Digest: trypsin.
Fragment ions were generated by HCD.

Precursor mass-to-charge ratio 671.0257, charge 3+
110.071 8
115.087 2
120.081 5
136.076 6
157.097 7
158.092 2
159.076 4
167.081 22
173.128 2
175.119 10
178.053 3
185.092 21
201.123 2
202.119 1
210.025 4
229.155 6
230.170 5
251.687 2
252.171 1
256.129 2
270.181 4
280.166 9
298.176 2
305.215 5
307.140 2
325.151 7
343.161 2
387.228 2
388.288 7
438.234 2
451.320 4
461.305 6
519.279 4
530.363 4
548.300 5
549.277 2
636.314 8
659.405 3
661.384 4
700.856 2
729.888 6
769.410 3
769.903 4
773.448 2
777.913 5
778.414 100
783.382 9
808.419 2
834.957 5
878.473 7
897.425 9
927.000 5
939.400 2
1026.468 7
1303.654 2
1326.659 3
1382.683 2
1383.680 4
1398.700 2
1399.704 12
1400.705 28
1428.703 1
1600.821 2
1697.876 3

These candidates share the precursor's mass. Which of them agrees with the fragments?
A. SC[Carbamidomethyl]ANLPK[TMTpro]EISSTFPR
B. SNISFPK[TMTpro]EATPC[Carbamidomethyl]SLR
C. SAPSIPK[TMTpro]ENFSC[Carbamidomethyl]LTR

C, peptide SAPSIPK[TMTpro]ENFSC[Carbamidomethyl]LTR.

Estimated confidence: high
Identified fragments:
120.08: immonium F
157.10: internal-PS-CO
158.09: y1-NH3
159.08: b2
167.08: internal-PS-H2O
173.13: internal-SI-CO
175.12: y1
185.09: internal-PS
201.12: internal-SI
256.13: b3
280.17: internal-PSI-H2O
298.18: internal-PSI
305.22: tag ion
325.15: b4-H2O
343.16: b4
438.23: b5-H2O
530.36: internal-PK[TMTpro]
549.28: y4
636.31: y5
659.41: internal-PK[TMTpro]E
729.89: y9²⁺
769.41: y10-H2O²⁺
769.90: y10-NH3²⁺
773.45: internal-PK[TMTpro]EN
778.41: y10²⁺
783.38: y6
834.96: y11²⁺
878.47: y12²⁺
897.43: y7
927.00: y13²⁺
1026.47: y8